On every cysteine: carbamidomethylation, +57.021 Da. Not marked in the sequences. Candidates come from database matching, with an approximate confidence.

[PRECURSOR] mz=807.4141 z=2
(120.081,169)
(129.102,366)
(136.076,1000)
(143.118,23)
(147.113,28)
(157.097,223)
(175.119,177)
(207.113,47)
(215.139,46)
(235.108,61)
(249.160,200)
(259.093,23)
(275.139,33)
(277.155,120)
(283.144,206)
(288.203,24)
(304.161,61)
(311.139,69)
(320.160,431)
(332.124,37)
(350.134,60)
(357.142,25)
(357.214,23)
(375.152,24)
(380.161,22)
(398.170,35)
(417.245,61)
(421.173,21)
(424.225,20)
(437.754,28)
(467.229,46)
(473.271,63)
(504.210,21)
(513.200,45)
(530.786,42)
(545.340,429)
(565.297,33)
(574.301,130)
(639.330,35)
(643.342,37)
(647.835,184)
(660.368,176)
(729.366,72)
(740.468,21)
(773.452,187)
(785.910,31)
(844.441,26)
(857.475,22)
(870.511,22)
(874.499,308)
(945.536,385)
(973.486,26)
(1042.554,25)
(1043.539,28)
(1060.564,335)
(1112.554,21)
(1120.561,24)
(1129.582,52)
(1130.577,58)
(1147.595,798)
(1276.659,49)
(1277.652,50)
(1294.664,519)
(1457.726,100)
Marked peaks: y1+ +R = 175.119, y2+ +E = 304.161, y3+ +I = 417.245, y4+ +K = 545.340, y5+ +D = 660.368, y6+ +L = 773.452, y7+ +T = 874.499, y7++ = 437.754, y8+ +A = 945.536, y8++ = 473.271, y9+ +D = 1060.564, y9++ = 530.786, y10+ +S = 1147.595, y10++ = 574.301, y11+ +F = 1294.664, y11++ = 647.835, y12+ +Y = 1457.726, y12++ = 729.366, b1+ +[+43.0058]-L = 157.097, b2+ +Y = 320.160, b3+ +F = 467.229, y5-NH3+ = 643.342, y7-NH3+ = 857.475, y9-H2O+ = 1042.554, y9-NH3+ = 1043.539, y10-H2O+ = 1129.582, y10-NH3+ = 1130.577, y10-H2O++ = 565.297, y11-H2O+ = 1276.659, a1+ = 129.102, internal FS-CO = 207.113, internal TL = 215.139, internal FS = 235.108, internal YF-CO = 283.144, internal YF = 311.139, internal FSD-H2O = 332.124, internal FSD = 350.134, internal LDK = 357.214, internal SDAT = 375.152, internal YFS-H2O = 380.161, internal YFS = 398.170, internal FSDA = 421.173, internal YFSD = 513.200, immonium F = 120.081, immonium Y = 136.076, y11-H2O+ M+1 = 1277.652
Peptide: [+43.0058]-LYFSDATLDKIER (confidence 99%)
Mods: carbamylation on the N-terminus; Elemental formula: C72H112N18O24; Monoisotopic mass: 1612.8097 Da; Share of listed intensity explained: 91%; Source protein: Prolow-density lipoprotein receptor-related protein 1 (LRP1, Q07954); Position in protein: 2391-2403; Taxon: Homo sapiens; Measured neutral mass: 1612.814 Da

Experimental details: Derived from Homo sapiens. Recorded for this sample: clinical group: histologically normal; time: fetal; material: testis; extract: basic reversed-phase peptide fractionation; method: basic reversed-phase fractionation, LTQ Orbitrap Elite; fraction: 05. The protease used was trypsin. The technique used to fragment the peptides was HCD.